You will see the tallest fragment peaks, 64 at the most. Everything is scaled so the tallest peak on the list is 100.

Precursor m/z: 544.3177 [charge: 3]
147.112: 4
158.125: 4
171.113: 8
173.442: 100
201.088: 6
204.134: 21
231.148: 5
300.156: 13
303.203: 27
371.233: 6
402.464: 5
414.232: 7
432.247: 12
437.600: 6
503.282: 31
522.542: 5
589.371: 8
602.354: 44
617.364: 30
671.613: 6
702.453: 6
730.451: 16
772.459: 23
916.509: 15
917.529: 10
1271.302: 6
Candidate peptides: {"KIVEFIEGIVAEVGK": "99%"}
Mods: none
Chemical formula: C76H127N17O22
Error: -1.8 ppm
Explained intensity: 64%
Bonds covered: 10 of 14
Protein: Polyribonucleotide nucleotidyltransferase (pnp, Q18BI4)
Location: 214-228
Observed mass: 1629.931 Da
Order not shown by the fragments: K1-F5
Identified fragments:
147.112 y1
171.113 GI internal
201.088 AE internal
204.134 y2
300.156 IEG internal
303.203 y3
414.232 y4-H2O
432.247 y4
503.282 y5
589.371 a5
602.354 y6
617.364 b5
702.453 a6
730.451 b6
772.459 y8
916.509 b8

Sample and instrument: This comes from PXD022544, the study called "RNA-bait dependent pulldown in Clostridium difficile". Taxonomy: Clostridioides difficile 630. The sample: strain: 630; material: cell lysate; extract: RNA-bait pull-down eluate (streptavidin beads). The protease here was trypsin. These are HCD spectra acquired on Orbitrap Fusion.